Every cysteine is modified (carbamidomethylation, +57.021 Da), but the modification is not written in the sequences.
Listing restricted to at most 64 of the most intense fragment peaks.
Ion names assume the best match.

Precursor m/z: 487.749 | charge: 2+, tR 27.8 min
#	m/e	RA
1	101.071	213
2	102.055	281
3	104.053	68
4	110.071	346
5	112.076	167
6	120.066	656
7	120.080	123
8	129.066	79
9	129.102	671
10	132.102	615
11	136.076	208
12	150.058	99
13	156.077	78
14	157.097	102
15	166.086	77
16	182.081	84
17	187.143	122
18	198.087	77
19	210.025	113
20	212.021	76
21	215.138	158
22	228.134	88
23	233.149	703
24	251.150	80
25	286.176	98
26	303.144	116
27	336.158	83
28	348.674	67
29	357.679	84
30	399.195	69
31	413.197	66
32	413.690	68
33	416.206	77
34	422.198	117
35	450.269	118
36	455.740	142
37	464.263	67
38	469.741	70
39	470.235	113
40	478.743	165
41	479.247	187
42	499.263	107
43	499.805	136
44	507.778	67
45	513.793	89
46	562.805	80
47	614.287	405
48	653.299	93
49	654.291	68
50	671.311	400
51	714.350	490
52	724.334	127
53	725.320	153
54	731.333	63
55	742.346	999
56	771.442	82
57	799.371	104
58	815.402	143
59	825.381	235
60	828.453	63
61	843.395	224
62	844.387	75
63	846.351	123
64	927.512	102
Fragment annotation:
y1	132.102
y2	233.149
b4	499.263
b5	614.287
b6	671.311
b6^2	336.158
b7	742.346
b8	843.395
b8^2	422.198
y2-18	215.138
y3-18	286.176
b6-18	653.299
b7-18	724.334
b7-17	725.320
b8-18	825.381
b8-18^2	413.197
b8-17^2	413.690
a1	101.071
a7	714.350
a8	815.402
prec-18^2	478.743
GA internal	129.066
prec-18^2 M+1	479.247
Candidates:
1. QRDVDGATL - 99%
Calculated monoisotopic mass: 973.4829 Da | Cleavages seen: 5 of 8 | Protein: Alpha-internexin (INA, Q16352) | Organism: Homo sapiens | Order taken from the database: Q1-V4

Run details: Sample from Homo sapiens. Experimental condition: material: prefrontal cortex, sarkosyl-insoluble filament extract; clinical group: FTLD-TDP type C; extract: sarkosyl-insoluble, chymotrypsin digest; fraction: 1. Enzyme: chymotrypsin. The fragmentation method was HCD, and the measurements were made on Q Exactive Plus.